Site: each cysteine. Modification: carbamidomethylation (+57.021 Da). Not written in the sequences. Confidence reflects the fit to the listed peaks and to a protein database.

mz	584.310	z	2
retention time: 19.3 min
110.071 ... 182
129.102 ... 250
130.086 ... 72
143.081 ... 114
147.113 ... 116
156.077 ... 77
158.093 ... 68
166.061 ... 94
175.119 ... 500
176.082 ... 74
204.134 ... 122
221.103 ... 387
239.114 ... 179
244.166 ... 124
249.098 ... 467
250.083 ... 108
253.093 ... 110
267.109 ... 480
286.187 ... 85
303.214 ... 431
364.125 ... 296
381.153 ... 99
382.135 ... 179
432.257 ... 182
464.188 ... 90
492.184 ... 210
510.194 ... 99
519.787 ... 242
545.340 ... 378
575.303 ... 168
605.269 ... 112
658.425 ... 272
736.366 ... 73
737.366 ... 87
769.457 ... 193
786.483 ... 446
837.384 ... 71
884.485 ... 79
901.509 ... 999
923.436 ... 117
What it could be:
#1 EHDQLIEKR [0.99]
Intensity explained: 77%; Cleavages seen: 8 of 8; Taxon: Homo sapiens; Precursor neutral mass: 1166.605 Da; Stretches of unproven order: none
Fragment ions: 110.071: imm. H, 158.093: y1-17, 175.119: y1, 239.114: a2, 249.098: b2-18, 253.093: int HD, 267.109: b2, 286.187: y2-17, 303.214: y2, 364.125: b3-18, 381.153: int HDQ, 382.135: b3, 432.257: y3, 492.184: b4-18, 510.194: b4, 519.787: y8^2, 545.340: y4, 575.303: p-18^2, 605.269: b5-18, 658.425: y5, 736.366: b6, 769.457: y6-17, 786.483: y6, 884.485: y7-17, 901.509: y7

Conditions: This one is from Homo sapiens. Proteins were subjected to digestion with trypsin. Fragmentation type: HCD.